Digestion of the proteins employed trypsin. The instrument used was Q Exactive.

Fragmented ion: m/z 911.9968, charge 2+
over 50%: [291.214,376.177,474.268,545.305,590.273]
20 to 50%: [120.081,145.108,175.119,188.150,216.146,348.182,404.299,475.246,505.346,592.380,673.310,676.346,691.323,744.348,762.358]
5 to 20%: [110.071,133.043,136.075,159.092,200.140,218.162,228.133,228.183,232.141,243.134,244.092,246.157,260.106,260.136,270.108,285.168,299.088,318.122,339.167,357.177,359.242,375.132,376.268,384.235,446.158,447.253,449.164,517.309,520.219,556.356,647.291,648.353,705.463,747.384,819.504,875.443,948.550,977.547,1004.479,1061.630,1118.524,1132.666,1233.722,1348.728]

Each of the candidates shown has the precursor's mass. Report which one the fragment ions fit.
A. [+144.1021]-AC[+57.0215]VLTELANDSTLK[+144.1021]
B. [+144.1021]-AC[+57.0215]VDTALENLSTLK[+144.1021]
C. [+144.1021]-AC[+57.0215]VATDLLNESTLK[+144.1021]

Answer: B

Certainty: 99%
Identified fragments: 291.214: y(1) +K[+144.1021], 404.299: y(2) +L, 505.346: y(3) +T, 592.380: y(4) +S, 705.463: y(5) +L, 819.504: y(6) +N, 948.550: y(7) +E, 1061.630: y(8) +L, 1132.666: y(9) +A, 1233.722: y(10) +T, 1348.728: y(11) +D, 216.146: b(1) +[+144.1021]-A, 376.177: b(2) +C[+57.0215], 475.246: b(3) +V, 590.273: b(4) +D, 691.323: b(5) +T, 762.358: b(6) +A, 875.443: b(7) +L, 1004.479: b(8) +E, 1118.524: b(9) +N, 673.310: b(5)-H2O, 744.348: b(6)-H2O, 188.150: a(1), 348.182: a(2), 447.253: a(3), 200.140: internal NL-CO, 228.133: internal NL, 243.134: internal LE, 244.092: internal EN, 260.106: internal C[+57.0215]V, 339.167: internal LEN-H2O, 357.177: internal LEN, 375.132: internal C[+57.0215]VD, 133.043: imm(C(cam)), 145.108: intact tag